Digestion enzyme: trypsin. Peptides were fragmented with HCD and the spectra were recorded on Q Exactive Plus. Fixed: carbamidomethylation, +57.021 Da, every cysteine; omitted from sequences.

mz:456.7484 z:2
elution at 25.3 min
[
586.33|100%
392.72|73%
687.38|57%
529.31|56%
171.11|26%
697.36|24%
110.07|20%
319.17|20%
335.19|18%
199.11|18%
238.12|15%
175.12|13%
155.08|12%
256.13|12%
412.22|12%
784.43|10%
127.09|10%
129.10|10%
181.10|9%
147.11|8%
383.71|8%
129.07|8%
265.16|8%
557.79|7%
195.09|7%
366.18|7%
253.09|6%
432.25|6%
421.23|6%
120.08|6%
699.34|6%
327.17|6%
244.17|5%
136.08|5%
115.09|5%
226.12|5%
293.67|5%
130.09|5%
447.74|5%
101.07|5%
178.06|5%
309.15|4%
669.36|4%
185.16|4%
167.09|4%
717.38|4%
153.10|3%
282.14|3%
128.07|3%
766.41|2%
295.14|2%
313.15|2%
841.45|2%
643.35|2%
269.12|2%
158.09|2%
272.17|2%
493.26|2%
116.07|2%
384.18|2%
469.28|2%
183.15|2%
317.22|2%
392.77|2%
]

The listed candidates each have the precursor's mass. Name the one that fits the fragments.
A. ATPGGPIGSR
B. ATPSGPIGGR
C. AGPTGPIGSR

Best fit: C

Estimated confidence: 0.99
Ion assignments: y1 (175.12) | y3 (319.17) | y4 (432.25) | y5 (529.31) | y5^2 (265.16) | y6 (586.33) | y6^2 (293.67) | y7 (687.38) | y8 (784.43) | y8^2 (392.72) | y9 (841.45) | y9^2 (421.23) | b2 (129.07) | b3 (226.12) | b4 (327.17) | b5 (384.18) | y1-17 (158.09) | y7-18 (669.36) | y7-18^2 (335.19) | y8-18 (766.41) | y8-18^2 (383.71) | y9-18^2 (412.22) | b4-18 (309.15) | b5-18 (366.18) | a2 (101.07) | p-18^2 (447.74) | internal GP-28 (127.09) | internal GP (155.08) | internal IG (171.11) | internal PT-18 (181.10) | internal PT (199.11) | internal GPT-18 (238.12) | internal GPT (256.13) | internal GPTG (313.15)